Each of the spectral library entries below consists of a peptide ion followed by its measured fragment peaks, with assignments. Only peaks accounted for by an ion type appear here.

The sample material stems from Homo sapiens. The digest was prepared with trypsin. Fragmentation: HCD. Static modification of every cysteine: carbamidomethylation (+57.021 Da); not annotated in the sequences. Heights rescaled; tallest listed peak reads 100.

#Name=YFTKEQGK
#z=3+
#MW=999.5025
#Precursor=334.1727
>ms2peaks
136.075/100.0 imm(Y)
120.080/40.9 imm(F)
589.329/29.4 y5
129.102/28.8 y1-H2O
345.691/27.8 y6^2
461.232/27.6 y4
419.224/26.2 y7^2
283.142/20.3 a2
690.376/19.0 y6
443.222/14.5 y4-H2O
221.127/11.0 internal FT-CO
295.167/10.4 y5^2
204.133/7.4 y2
332.192/4.4 y3
315.164/4.3 y3-NH3
230.149/3.9 internal TK
147.112/3.5 y1
249.121/3.5 internal FT
286.656/3.3 y5-NH3^2
410.217/3.0 y7-H2O^2
572.307/2.9 y5-NH3
336.686/2.9 y6-H2O^2
314.180/2.5 y3-H2O
130.085/2.3 y1-NH3
//
Certainty: confident

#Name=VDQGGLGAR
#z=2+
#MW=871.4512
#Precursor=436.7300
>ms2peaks
530.302/100.0 y6
773.387/61.3 y8
658.362/59.7 y7
303.176/39.2 y3
641.334/36.1 y7-NH3
175.118/31.1 y1
101.071/28.5 imm(Q)
473.281/24.1 y5
187.107/20.8 a2
215.102/15.6 b2
158.092/11.4 y1-NH3
286.150/10.8 y3-NH3
244.092/9.7 internal DQ
416.260/9.5 y4
513.276/9.1 y6-NH3
112.087/8.5 imm(R-NH3)
756.363/8.3 y8-NH3
246.155/4.3 y2
129.066/3.5 internal GA
186.086/3.3 internal QG
157.108/3.3 y1-H2O
755.376/3.3 y8-H2O
//
Certainty: confident